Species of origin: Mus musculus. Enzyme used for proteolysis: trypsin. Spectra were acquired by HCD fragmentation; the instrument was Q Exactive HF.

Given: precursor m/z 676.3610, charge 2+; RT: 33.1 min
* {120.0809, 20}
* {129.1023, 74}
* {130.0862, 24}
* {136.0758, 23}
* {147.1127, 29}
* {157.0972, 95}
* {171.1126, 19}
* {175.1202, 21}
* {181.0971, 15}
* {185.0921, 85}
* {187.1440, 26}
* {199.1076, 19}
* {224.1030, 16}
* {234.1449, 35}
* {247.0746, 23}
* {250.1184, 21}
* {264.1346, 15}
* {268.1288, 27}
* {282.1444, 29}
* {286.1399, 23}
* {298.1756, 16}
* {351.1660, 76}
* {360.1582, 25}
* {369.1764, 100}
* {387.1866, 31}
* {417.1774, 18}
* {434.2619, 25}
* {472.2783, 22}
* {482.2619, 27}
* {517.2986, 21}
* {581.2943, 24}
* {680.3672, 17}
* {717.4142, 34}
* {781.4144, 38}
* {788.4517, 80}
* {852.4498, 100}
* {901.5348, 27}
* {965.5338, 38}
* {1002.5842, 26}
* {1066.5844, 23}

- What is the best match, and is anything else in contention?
  SPTTIATVM[Oxidation]SLSK 0.99

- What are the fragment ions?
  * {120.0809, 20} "?"
* {129.1023, 74} "y1-H2O"
* {130.0862, 24} "y1-NH3"
* {136.0758, 23} "?"
* {147.1127, 29} "y1"
* {157.0972, 95} "a2"
* {171.1126, 19} "int(PT-CO)"
* {175.1202, 21} "?"
* {181.0971, 15} "int(PT-H2O)"
* {185.0921, 85} "b2"
* {187.1440, 26} "?"
* {199.1076, 19} "int(PT)"
* {224.1030, 16} "?"
* {234.1449, 35} "y2"
* {247.0746, 23} "?"
* {250.1184, 21} "?"
* {264.1346, 15} "?"
* {268.1288, 27} "b3-H2O"
* {282.1444, 29} "?"
* {286.1399, 23} "b3"
* {298.1756, 16} "?"
* {351.1660, 76} "?"
* {360.1582, 25} "?"
* {369.1764, 100} "b4-H2O"
* {387.1866, 31} "b4"
* {417.1774, 18} "?"
* {434.2619, 25} "y4"
* {472.2783, 22} "?"
* {482.2619, 27} "b5-H2O"
* {517.2986, 21} "y5-CH4SO"
* {581.2943, 24} "y5"
* {680.3672, 17} "y6"
* {717.4142, 34} "y7-CH4SO"
* {781.4144, 38} "y7"
* {788.4517, 80} "y8-CH4SO"
* {852.4498, 100} "y8"
* {901.5348, 27} "y9-CH4SO"
* {965.5338, 38} "y9"
* {1002.5842, 26} "y10-CH4SO"
* {1066.5844, 23} "y10"

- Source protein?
  Peroxisomal bifunctional enzyme (Ehhadh, Q9DBM2), residues 447 to 459.

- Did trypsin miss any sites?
  None.

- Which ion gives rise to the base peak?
  What appears at m/z 369.1764 is b4-H2O, namely the first 4 residues (SPTT), charge 1+ after loss of water.